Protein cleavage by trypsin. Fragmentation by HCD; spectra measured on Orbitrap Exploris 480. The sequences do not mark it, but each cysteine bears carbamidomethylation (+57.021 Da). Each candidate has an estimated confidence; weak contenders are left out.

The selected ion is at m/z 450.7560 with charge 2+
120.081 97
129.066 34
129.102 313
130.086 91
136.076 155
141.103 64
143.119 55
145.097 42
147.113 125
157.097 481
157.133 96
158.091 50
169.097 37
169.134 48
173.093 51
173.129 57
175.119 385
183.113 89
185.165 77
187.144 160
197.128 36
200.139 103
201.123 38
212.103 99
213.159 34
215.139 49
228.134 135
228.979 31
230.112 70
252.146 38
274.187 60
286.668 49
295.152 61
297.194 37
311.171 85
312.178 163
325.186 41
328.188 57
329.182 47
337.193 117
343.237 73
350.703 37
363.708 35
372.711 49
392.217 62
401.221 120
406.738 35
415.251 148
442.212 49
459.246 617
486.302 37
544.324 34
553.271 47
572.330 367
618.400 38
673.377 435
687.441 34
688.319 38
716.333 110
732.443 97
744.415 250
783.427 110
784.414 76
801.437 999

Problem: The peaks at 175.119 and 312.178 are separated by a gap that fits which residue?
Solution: Gap: 137.059 | Match: histidine (H) | Residue mass: 137.059

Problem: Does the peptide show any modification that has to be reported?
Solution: No modifications to list.

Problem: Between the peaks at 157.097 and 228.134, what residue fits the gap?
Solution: The spacing of 71.037 matches alanine (A), whose residue mass is 71.037.

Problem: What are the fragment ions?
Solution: y1 = 175.119, y2 = 312.178, y3 = 459.246, y4 = 572.330, y4^2+ = 286.668, y5 = 673.377, y5^2+ = 337.193, y6 = 744.415, y6^2+ = 372.711, y7 = 801.437, y7^2+ = 401.221, b2 = 157.097, b3 = 228.134, b4 = 329.182, y1-17 = 158.091, y2-17 = 295.152, y5-18^2+ = 328.188, y7-18 = 783.427, y7-17 = 784.414, y7-18^2+ = 392.217, b4-18 = 311.171, a2 = 129.102, a3 = 200.139, int(GA) = 129.066, int(AT-28) = 145.097, int(AT) = 173.093, int(TI-28) = 187.144, int(TI-18) = 197.128, int(GAT-18) = 212.103, int(TI) = 215.139, int(GAT) = 230.112, imm F = 120.081

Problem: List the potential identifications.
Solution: VGATIFHR
P(correct): 0.99

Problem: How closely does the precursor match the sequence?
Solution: The mass error is -0.3 ppm, as the calculated m/z is 450.7561.